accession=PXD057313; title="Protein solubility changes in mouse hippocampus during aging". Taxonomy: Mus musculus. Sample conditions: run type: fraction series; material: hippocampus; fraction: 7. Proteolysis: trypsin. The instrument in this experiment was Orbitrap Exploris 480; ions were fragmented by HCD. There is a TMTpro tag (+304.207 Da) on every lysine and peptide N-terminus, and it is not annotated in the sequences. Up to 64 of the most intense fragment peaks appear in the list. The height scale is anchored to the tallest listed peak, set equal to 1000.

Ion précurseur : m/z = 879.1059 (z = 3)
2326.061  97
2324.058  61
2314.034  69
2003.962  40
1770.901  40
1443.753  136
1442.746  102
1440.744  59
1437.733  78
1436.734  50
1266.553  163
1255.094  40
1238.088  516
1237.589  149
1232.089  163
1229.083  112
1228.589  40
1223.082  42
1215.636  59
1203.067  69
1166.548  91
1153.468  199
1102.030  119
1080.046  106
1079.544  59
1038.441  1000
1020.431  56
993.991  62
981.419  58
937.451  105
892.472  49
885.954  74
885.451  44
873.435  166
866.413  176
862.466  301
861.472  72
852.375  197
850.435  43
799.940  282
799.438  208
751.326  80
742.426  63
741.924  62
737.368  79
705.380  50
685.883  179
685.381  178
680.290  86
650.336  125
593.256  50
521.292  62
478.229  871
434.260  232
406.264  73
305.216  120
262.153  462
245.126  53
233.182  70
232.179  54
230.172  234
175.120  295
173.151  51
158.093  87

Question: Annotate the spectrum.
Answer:
* 175.120 = y1 +R
* 262.153 = y2 +S
* 478.229 = y4 +SE
* 593.256 = y5 +D
* 680.290 = y6 +S
* 751.326 = y7 +A
* 852.375 = y8 +T
* 981.419 = y9 +E
* 1038.441 = y10 +G
* 1153.468 = y11 +D
* 1266.553 = y12 +L
* 885.451 = y14(2+) +AK
* 434.260 = b1 +E
* 521.292 = b2 +S
* 650.336 = b3 +E
* 737.368 = b4 +S
* 866.413 = b5 +E
* 937.451 = b6 +A
* 685.381 = b7(2+) +K
* 741.924 = b8(2+) +L
* 799.438 = b9(2+) +D
* 892.472 = b11(2+) +GE
* 1079.544 = b15(2+)
* 158.093 = y1-NH3
* 245.126 = y2-NH3
* 1020.431 = y10-H2O
* 406.264 = a1
* 873.435 = prec-NH3(3+)
* 305.216 = cleaved tag
* 685.883 = b7(2+) iso1
* 742.426 = b8(2+) iso1
* 799.940 = b9(2+) iso1
* 885.954 = y14(2+) iso1
* 1080.046 = b15(2+) iso1

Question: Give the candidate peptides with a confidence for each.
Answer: ESESEAKLDGETASDSESR (confident)

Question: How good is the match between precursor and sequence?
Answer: Compared with the calculated m/z (879.0991), the error amounts to +7.8 ppm.

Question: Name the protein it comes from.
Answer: Phosphatidate cytidylyltransferase 2 (Cds2, Q99L43), residues 19 to 37.

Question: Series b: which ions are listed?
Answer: b1, b2, b3, b4, b5, b6, b7, b8, b9, b11 and b15.

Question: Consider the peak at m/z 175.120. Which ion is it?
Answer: The ion y1 accounts for m/z 175.120: the last residue (R), charge 1+.